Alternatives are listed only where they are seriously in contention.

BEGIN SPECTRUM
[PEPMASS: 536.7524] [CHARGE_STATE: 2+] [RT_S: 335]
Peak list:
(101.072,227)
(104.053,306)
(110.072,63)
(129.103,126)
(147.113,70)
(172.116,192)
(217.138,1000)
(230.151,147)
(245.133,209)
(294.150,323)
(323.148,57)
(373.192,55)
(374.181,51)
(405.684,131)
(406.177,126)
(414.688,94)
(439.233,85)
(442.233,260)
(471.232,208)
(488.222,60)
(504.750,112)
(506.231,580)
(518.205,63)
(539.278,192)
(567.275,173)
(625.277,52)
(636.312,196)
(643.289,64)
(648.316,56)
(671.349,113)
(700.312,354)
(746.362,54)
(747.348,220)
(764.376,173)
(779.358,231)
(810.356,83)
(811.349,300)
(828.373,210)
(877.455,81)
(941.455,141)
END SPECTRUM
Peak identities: 147.113: y1 +K | 294.150: y2 +M[Oxidation] | 506.231: y4 +PD | 643.289: y5 +H | 700.312: y6 +G | 828.373: y7 +Q | 414.688: y7(2+) | 941.455: y8 +L | 471.232: y8(2+) | 245.133: b2 +ML | 373.192: b3 +Q | 567.275: b5 +GH | 779.358: b7 +PD | 129.103: y1-H2O | 230.151: y2-CH4SO | 442.233: y4-CH4SO | 488.222: y4-H2O | 625.277: y5-H2O | 636.312: y6-CH4SO | 764.376: y7-CH4SO | 810.356: y7-H2O | 811.349: y7-NH3 | 405.684: y7-H2O(2+) | 406.177: y7-NH3(2+) | 877.455: y8-CH4SO | 439.233: y8-CH4SO(2+) | 217.138: a2 | 539.278: a5 | 504.750: precursor-CH4SO(2+) | 323.148: internal-QGH | 101.072: immonium Q | 104.053: immonium M | 110.072: immonium H
Best candidate: MLQGHPDM[Oxidation]K (high)
PTMs: oxidation on M8
Molecular formula: C44H73N13O14S2
Mass error: +5.7 ppm
Share of listed intensity explained: 90%
Bond coverage: 7 of 8
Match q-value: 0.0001
From protein: 1-deoxy-D-xylulose-5-phosphate synthase (DEACI_0331, A0A8S0WKY8)

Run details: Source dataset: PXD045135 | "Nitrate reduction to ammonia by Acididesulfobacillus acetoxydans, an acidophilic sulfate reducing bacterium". Sample organism: Acididesulfobacillus acetoxydans. Recorded for this sample: strain: DSM 29876; material: cells; medium: anoxic basal medium with glycerol and yeast extract; time: mid-exponential phase; treatment: sulfate as electron acceptor (20 mM sulfate). Proteolysis: trypsin. The fragmentation method was HCD, and the measurements were made on Orbitrap Exploris 480.